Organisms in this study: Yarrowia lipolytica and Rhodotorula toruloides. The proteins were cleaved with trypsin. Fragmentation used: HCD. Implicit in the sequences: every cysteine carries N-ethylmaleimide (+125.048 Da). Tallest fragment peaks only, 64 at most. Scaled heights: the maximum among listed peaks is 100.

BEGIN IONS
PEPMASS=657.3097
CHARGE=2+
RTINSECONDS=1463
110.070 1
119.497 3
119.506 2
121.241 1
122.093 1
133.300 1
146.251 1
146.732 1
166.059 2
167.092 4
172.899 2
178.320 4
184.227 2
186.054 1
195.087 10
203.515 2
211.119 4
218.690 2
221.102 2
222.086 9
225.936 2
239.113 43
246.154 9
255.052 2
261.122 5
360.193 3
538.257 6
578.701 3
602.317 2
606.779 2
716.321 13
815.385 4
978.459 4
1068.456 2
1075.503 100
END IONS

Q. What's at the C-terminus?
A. Arginine, written R.

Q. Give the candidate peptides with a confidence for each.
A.
  THPYVPEEDAR [high, 99%]

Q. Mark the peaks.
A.
m/z 1075.503: y9
m/z 239.113: b2
m/z 716.321: y6
m/z 246.154: y2
m/z 538.257: y9 2+
m/z 261.122: int PY
m/z 815.385: y7
m/z 978.459: y8
m/z 211.119: a2
m/z 360.193: int PYV
m/z 606.779: y10 2+
m/z 1068.456: b9
m/z 221.102: b2-H2O
m/z 110.070: immonium H

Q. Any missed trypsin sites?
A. Missed sites: 0.

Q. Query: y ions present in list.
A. y2, y6, y7, y8, y9 and y10.

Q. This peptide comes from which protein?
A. Glucan synthesis regulatory protein (Rt10032_c04g1873, A0A511KD32, Rhodotorula toruloides), residues 262 to 272 (not unique: other genes encoding it, 2).